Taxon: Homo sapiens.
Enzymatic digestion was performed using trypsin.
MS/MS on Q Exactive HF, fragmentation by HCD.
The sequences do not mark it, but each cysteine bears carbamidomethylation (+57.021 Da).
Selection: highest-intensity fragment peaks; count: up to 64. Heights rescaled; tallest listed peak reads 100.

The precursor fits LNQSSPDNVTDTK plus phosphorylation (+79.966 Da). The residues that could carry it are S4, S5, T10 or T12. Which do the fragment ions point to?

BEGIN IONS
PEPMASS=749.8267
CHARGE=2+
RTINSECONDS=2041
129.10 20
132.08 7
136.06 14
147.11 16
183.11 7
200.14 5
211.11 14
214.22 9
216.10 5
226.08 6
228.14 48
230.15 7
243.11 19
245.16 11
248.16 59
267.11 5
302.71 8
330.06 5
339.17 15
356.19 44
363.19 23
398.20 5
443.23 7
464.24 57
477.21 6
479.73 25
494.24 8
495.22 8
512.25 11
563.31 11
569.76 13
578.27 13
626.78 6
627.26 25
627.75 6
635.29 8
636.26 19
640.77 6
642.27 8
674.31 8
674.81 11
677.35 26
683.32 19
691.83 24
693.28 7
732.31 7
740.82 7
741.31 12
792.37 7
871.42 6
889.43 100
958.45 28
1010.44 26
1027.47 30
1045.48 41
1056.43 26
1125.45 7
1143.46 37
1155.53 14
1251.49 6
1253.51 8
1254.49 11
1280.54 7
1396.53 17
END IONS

Placement on S5 fits b4 at 443.23 and y9 at 1056.43; placement on S4 does not. For y4 at 464.24, y6 at 677.35 and y8 at 889.43, S5 gives a match and placement on T10 gives none. What is seen for y2 at 248.16, y4 at 464.24 and y8 at 889.43 fits S5 and does not fit T12. Modification site S5, peptide LNQSS[Phospho]PDNVTDTK.

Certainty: 99%
Identified fragments:
- y1 +K, 147.11
- y2 +T, 248.16
- y3 +D, 363.19
- y4 +T, 464.24
- y5 +V, 563.31
- y6 +N, 677.35
- y7 +D, 792.37
- y8 +P, 889.43
- y9 +S[Phospho], 1056.43
- y10 +S, 1143.46
- y11^2 +Q, 636.26
- y12^2 +N, 693.28
- b2 +LN, 228.14
- b3 +Q, 356.19
- b4 +S, 443.23
- b11, 1251.49
- y1-H2O, 129.10
- y2-H2O, 230.15
- y8-H2O, 871.42
- y9-H3PO4, 958.45
- y9-H3PO4^2, 479.73
- y10-H3PO4, 1045.48
- y10-H2O, 1125.45
- y11-H2O, 1253.51
- y11-NH3, 1254.49
- y11-H2O^2, 627.26
- y11-NH3^2, 627.75
- b2-NH3, 211.11
- b3-NH3, 339.17
- b5-H3PO4, 512.25
- a2, 200.14
- p-H2O^2, 740.82
- p-NH3^2, 741.31
- internal QS, 216.10
- internal NQ, 243.11
- internal PDNVTD, 642.27